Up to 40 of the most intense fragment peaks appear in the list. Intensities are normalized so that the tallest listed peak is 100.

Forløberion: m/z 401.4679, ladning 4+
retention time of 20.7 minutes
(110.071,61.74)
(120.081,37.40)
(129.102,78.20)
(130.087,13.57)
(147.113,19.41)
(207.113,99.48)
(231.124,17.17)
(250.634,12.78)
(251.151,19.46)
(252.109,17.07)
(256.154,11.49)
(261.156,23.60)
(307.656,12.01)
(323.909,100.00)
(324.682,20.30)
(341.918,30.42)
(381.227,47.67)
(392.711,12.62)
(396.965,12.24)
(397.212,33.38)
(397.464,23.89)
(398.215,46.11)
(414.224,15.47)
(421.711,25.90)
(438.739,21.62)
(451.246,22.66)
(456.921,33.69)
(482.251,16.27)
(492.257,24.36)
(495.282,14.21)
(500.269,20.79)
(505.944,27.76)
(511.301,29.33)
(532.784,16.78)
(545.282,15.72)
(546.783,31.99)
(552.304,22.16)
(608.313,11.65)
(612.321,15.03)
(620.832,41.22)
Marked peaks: 207.113 is a2, 129.102 is y1-H2O, 110.071 is imm. H, 381.227 is y6^2, 398.215 is y3, 620.832 is y10^2, 120.081 is imm. F, 456.921 is y11^3, 397.212 is precursor-NH3^4, 546.783 is b9^2, 511.301 is y4, 505.944 is y12^3, 421.711 is b7^2, 397.464 is precursor-NH3^4 iso1, 261.156 is y2, 552.304 is y9^2, 438.739 is y7^2, 500.269 is b4, 324.682 is y5^2, 251.151 is int. LH, 147.113 is y1, 252.109 is int. HN, 482.251 is b4-H2O, 414.224 is y10^3, 612.321 is y10-NH3^2, 495.282 is y8^2, 130.087 is y1-NH3, 250.634 is b4^2, 396.965 is precursor-H2O^4, 307.656 is b5^2, 256.154 is y4^2
Best hit: SFKHNLDLHIHNK
Confidence: 0.99
Modifications: none
Molecular formula: C72H111N23O19
Precursor error: -0.1 ppm
Explained intensity: 78%
Precursor neutral mass: 1601.842 Da

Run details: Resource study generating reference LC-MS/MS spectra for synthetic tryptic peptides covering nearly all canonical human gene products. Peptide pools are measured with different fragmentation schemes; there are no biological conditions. MS/MS fragmentation: HCD. The sample consists of synthetic peptides.